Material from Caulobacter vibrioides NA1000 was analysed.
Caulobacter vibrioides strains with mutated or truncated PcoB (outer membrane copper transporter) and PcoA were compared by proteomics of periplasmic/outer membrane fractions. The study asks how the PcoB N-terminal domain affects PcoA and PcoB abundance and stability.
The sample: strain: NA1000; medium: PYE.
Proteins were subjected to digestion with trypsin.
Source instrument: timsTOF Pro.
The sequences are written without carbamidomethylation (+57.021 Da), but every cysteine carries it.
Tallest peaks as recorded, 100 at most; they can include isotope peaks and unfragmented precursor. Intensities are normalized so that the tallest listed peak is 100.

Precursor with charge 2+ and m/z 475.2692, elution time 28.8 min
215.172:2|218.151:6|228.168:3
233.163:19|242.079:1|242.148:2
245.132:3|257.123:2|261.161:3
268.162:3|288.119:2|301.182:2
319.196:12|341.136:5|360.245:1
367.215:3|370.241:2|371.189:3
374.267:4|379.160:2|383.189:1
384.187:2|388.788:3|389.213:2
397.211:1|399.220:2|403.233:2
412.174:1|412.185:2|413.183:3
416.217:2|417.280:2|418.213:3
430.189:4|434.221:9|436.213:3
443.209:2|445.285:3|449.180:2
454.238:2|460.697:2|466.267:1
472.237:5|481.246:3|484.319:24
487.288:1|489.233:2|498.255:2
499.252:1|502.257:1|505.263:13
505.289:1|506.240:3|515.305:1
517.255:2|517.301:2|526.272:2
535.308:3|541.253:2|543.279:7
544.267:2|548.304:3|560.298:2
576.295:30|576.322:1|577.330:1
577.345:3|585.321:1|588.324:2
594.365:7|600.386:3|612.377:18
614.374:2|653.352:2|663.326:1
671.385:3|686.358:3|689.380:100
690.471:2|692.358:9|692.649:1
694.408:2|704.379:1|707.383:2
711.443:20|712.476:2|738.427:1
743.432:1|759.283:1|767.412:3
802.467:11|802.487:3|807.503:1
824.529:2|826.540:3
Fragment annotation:
218.151: y2 +AK
319.196: y3 +T
434.221: y4 +D
505.263: y5 +A
576.295: y6 +A
689.380: y7 +L
802.467: y8 +I
261.161: b2 +FI
445.285: b4 +LA
301.182: y3-H2O
416.217: y4-H2O
671.385: y7-H2O
233.163: a2
466.267: prec-H2O++
288.119: int. ADT
Potential peptides:
#1 FILAADTAK, probability 99%
Mods: none; Elemental formula: C44H72N10O13; Theoretical neutral mass: 948.5280 Da; Share of listed intensity explained: 47%; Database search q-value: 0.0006; Source protein: enoyl-CoA hydratase (CCNA_00006, A0A0H3C490); Protein positions: 123-131; Residues the ladder does not order: A8-K9